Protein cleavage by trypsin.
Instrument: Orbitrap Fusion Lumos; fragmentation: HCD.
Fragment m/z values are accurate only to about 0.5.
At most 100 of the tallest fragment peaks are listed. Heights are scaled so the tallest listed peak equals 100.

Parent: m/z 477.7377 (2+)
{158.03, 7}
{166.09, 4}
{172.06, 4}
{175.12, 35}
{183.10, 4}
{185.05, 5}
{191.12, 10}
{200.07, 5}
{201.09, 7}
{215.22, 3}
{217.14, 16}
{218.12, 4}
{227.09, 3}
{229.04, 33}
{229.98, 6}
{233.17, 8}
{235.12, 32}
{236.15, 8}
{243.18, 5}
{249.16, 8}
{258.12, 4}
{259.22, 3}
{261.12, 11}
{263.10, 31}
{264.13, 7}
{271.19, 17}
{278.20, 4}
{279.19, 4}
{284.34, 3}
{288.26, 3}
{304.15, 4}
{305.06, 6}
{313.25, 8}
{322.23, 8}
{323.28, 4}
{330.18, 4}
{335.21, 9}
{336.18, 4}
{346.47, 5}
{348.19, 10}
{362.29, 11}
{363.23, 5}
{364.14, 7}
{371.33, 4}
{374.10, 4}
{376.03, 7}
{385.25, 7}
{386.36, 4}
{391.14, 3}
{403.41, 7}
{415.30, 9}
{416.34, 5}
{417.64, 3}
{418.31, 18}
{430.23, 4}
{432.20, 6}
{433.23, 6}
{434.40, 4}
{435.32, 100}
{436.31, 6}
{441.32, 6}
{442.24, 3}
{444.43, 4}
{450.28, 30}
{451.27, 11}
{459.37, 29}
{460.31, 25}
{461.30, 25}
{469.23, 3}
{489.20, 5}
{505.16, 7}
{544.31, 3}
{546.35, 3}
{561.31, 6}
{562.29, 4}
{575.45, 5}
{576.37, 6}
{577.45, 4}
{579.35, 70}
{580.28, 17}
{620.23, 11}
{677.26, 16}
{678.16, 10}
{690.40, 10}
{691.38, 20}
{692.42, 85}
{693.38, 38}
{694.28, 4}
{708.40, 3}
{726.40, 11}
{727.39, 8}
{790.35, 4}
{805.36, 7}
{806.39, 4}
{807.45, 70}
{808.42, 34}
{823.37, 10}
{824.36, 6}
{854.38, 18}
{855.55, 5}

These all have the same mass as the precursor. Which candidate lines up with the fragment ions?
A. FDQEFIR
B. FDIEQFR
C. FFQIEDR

Answer: B
Matches among the b and y ions: 8 for A, 10 for B and 3 for C.

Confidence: high, 99%
Ion assignments: 692.42 y5, 579.35 y4, 807.45 y6, 693.38 y5 isotope, 175.12 y1, 808.42 y6 isotope, 235.12 a2, 263.10 b2, 450.28 y3, 580.28 y4 isotope, 451.27 y3 isotope, 348.19 a3, 322.23 y2, 561.31 y4-H2O